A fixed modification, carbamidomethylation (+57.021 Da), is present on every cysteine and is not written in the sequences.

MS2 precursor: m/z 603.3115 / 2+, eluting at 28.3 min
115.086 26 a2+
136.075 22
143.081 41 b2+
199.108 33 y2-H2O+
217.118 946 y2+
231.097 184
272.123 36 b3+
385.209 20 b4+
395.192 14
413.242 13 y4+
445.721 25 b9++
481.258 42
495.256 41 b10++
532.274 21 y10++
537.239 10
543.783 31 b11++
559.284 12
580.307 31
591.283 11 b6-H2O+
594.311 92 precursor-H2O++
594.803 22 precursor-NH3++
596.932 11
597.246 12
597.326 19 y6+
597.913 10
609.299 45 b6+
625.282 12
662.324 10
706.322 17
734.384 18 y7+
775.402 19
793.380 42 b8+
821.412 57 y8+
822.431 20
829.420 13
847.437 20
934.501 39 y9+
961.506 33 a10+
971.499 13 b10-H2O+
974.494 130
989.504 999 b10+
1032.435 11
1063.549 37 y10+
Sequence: AAELSHPSPVPT
Est. probability: 99%
Alternatives: none
Modified residues: none
Calculated monoisotopic mass: 1204.6088 Da
Error: -0.3 ppm
Precursor neutral mass: 1204.608 Da

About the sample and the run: Sample conditions: run type: standard. MS2 fragmentation method: HCD. Source: synthetic peptides.